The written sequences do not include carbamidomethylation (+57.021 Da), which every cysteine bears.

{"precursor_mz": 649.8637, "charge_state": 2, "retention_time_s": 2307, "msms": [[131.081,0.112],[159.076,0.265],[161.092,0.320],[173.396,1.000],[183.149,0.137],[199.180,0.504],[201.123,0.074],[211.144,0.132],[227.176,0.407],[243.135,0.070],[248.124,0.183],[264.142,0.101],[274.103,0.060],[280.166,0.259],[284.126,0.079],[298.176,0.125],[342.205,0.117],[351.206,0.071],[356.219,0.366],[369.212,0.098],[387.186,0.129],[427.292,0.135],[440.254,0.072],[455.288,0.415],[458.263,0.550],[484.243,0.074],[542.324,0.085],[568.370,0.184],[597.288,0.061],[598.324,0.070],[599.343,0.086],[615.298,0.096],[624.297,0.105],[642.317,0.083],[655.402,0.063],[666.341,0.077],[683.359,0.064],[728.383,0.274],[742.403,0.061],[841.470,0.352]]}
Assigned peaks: 131.081 -> internal SA-CO; 159.076 -> internal SA; 161.092 -> y2; 183.149 -> internal PL-CO; 199.180 -> a2; 201.123 -> internal IS; 211.144 -> internal PL; 227.176 -> b2; 243.135 -> internal IE; 248.124 -> y3; 274.103 -> internal SGE; 280.166 -> internal PLS-H2O; 284.126 -> internal GEP; 298.176 -> internal PLS; 342.205 -> internal IEV; 356.219 -> b3; 369.212 -> internal PLSA; 387.186 -> internal ISGE; 427.292 -> a4; 440.254 -> y5-H2O; 455.288 -> b4; 458.263 -> y5; 568.370 -> b5; 655.402 -> b6; 841.470 -> b8
Leading candidate: LIEVISGEPLSAA
Reliability: very strong, 99%
Alternative assignments: none
Mods: none; Elemental formula: C58H99N13O20; Calculated mass: 1297.7129 Da; Intensity explained: 69%; Bond coverage: 8 of 12; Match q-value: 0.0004; Taxon: Ferrimicrobium acidiphilum; Neutral mass: 1297.713 Da

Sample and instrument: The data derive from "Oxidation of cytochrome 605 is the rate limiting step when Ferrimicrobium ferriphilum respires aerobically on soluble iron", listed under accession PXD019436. Sample species: Ferrimicrobium acidiphilum DSM 19497. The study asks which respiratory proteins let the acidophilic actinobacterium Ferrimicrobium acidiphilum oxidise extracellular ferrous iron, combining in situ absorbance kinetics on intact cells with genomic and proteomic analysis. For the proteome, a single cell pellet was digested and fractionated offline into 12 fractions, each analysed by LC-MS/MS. Experimental condition: run type: fraction series; strain: DSM 19497; material: cells; fraction: basic reverse phase fraction 11. Enzymatic digestion was performed using trypsin. Tandem mass spectra were obtained on Orbitrap Fusion by means of HCD fragmentation.